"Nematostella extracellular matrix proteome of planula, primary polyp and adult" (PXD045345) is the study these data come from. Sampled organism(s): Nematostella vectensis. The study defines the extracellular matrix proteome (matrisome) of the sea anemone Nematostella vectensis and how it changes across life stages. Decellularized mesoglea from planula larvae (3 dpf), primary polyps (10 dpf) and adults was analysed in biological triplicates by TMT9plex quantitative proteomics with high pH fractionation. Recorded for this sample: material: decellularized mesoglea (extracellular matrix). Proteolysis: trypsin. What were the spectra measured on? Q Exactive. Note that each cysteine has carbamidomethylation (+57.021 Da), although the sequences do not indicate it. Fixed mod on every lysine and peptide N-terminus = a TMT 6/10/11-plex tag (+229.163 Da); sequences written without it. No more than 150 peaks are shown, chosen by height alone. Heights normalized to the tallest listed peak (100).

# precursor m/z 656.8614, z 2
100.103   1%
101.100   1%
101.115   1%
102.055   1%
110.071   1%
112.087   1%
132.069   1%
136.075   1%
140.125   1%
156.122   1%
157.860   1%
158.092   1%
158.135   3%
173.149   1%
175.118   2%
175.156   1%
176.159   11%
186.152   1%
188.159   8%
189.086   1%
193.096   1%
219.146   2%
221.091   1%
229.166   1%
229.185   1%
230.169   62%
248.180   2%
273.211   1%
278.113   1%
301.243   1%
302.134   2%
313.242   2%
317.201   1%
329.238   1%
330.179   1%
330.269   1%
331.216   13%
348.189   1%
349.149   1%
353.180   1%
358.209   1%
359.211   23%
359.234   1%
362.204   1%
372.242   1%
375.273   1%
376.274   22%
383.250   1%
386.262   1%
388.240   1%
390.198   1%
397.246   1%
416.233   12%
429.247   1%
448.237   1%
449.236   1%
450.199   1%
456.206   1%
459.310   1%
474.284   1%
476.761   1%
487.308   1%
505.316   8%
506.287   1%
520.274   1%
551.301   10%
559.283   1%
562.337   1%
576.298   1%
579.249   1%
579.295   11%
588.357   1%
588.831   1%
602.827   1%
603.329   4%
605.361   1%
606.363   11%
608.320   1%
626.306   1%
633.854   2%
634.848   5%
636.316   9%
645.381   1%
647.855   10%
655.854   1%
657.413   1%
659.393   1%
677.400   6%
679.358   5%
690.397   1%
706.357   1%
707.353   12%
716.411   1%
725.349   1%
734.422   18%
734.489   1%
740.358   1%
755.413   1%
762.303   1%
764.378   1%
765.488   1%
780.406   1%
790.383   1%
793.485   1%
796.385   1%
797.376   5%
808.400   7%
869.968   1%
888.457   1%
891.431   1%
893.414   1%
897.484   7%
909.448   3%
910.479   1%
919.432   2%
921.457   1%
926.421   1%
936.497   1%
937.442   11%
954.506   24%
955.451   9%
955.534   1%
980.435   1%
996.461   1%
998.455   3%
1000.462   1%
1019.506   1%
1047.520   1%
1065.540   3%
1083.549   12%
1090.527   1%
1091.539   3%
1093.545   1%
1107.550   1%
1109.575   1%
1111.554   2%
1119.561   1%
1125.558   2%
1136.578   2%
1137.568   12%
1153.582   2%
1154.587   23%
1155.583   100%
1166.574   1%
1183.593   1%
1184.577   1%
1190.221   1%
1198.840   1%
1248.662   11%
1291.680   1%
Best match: EGYGATEK
Certainty: secure
Modified residues: only the fixed ones
Chemical formula: C52[13C]8H95N11[15N]2O19
Theoretical neutral mass: 1311.7076 Da
Mass error: +0.5 ppm
Explained intensity: 52%
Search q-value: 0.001
Protein: MAM domain-containing protein (NEMVEDRAFT_v1g199073, A7RM00)
Location: 318-325
Explained peaks: y1 = 376.27, y2 = 505.32, y3 = 606.36, y4 = 677.40, y5 = 734.42, y6 = 897.48, y7 = 954.51, b1 = 359.21, b2 = 416.23, b3 = 579.30, b4 = 636.32, b5 = 707.35, b6 = 808.40, b7 = 937.44, y2-H2O = 487.31, y3-H2O = 588.36, y4-H2O = 659.39, y5-H2O = 716.41, y7-H2O = 936.50, b6-H2O = 790.38, b7-H2O = 919.43, a1 = 331.22, a2 = 388.24, a3 = 551.30, a4 = 608.32, a5 = 679.36, a6 = 780.41, a7 = 909.45, precursor-H2O^2 = 647.86, GY-CO internal = 193.10, GY internal = 221.09, GYG internal = 278.11, ATE internal = 302.13, GYGA internal = 349.15, immonium E = 102.06, immonium Y = 136.08, cleaved tag = 230.17